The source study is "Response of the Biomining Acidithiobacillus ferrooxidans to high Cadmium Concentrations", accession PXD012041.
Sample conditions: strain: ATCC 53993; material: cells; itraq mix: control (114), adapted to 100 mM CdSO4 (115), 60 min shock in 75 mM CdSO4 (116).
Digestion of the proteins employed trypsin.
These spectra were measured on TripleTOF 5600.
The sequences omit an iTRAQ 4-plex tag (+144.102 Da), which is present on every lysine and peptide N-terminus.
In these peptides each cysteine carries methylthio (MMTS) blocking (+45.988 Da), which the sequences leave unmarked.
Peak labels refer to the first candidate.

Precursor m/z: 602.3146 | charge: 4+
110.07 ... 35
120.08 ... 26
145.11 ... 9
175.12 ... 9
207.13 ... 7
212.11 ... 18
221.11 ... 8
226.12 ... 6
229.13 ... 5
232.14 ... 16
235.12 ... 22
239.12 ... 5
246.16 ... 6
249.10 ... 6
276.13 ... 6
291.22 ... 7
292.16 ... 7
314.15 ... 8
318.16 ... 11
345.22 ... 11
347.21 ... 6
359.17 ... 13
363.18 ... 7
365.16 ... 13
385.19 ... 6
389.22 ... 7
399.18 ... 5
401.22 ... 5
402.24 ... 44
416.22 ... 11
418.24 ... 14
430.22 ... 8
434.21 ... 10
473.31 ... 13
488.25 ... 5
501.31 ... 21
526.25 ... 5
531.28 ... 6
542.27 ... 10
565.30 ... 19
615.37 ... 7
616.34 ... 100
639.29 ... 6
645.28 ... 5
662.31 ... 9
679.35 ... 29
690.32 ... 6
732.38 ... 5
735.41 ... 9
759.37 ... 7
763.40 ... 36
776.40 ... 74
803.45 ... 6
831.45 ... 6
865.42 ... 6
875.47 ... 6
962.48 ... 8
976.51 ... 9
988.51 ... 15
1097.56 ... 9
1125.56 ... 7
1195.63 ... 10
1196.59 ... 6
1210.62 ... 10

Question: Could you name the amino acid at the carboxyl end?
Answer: Arginine, written R.

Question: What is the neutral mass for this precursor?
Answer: The calculation (m/z − 1.00728) × 4 returns 2405.229 Da.

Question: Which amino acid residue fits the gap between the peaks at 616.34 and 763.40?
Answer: It works out to 147.06, which fits phenylalanine (F) (residue mass 147.07).

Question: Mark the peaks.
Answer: 616.34 [b5]; 776.40 [y7]; 402.24 [b3]; 763.40 [b6]; 679.35 [y6]; 501.31 [b4]; 565.30 [y5]; 232.14 [b1]; 988.51 [b8]; 418.24 [y4]; 473.31 [a4]; 345.22 [b2]; 434.21 [int(PQHA)]; 1210.62 [y11]; 662.31 [y6-17]; 976.51 [y9]; 735.41 [a6]; 175.12 [y1]; 1125.56 [b9]; 759.37 [y7-17]; 347.21 [y3]; 1196.59 [b10]; 875.47 [y8]; 246.16 [y2]; 229.13 [y2-17]

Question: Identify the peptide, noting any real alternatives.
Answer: SLGVDFPQHAPHTVPNFATAR, probability 99%

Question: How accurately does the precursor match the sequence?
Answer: m/z calculated: 602.3163. Resulting error: -2.9 ppm.

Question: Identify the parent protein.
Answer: Histidine--tRNA ligase (hisS, A0A2W1JZY1), residues 416 to 436.

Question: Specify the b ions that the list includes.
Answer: b1, b2, b3, b4, b5, b6, b8, b9 and b10.